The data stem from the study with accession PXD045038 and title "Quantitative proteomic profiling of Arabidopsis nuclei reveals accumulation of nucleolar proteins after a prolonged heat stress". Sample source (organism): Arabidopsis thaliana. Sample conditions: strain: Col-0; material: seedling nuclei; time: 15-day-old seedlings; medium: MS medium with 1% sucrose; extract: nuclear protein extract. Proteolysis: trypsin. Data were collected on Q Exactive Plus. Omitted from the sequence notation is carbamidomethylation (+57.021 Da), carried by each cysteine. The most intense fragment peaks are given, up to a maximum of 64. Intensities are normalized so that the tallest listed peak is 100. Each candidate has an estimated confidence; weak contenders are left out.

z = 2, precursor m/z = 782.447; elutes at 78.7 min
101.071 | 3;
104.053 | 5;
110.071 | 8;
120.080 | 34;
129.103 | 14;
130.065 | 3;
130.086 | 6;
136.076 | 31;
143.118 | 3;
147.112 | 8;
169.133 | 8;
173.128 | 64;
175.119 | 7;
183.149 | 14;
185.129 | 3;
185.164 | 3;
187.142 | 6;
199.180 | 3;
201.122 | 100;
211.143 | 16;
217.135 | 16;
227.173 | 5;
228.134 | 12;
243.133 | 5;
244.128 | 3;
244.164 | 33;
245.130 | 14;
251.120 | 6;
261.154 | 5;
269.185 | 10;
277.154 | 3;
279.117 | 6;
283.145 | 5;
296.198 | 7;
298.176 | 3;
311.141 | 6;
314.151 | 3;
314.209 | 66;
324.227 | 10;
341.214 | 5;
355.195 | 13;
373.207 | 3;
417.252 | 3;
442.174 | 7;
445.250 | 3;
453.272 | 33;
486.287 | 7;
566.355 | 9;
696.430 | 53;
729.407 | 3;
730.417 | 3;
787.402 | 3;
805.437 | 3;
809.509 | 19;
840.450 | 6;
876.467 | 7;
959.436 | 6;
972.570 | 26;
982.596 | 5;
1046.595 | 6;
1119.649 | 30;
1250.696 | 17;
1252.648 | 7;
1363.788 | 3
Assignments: 104.053 -> imm M, 120.080 -> imm F, 129.103 -> y1-H2O, 130.086 -> y1-NH3, 136.076 -> imm Y, 147.112 -> y1, 173.128 -> a2, 183.149 -> internal LP-CO, 199.180 -> internal LL-CO, 201.122 -> b2, 211.143 -> internal LP, 217.135 -> internal LM-CO, 227.173 -> internal LL, 243.133 -> internal LE, 244.164 -> y2, 245.130 -> internal LM, 251.120 -> internal MF-CO, 277.154 -> internal YL, 279.117 -> internal MF, 283.145 -> internal FY-CO, 296.198 -> b3-H2O, 311.141 -> internal FY, 314.209 -> b3, 324.227 -> internal LPL, 355.195 -> y3-H2O, 373.207 -> y3, 417.252 -> a4, 445.250 -> b4, 453.272 -> internal PLLE, 486.287 -> y4, 696.430 -> y6, 730.417 -> y12-NH3 2+, 809.509 -> y7, 972.570 -> y8, 1119.649 -> y9, 1250.696 -> y10, 1363.788 -> y11
What it could be:
  SLLMFYLPLLEPK (secure)
Modifications: none
Elemental formula: C77H122N14O18S
Calculated monoisotopic mass: 1562.8782 Da
Share of listed intensity explained: 82%
Cleavages seen: 10 of 12
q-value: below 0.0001
Stretches of unproven order: S1-L2, P8-L9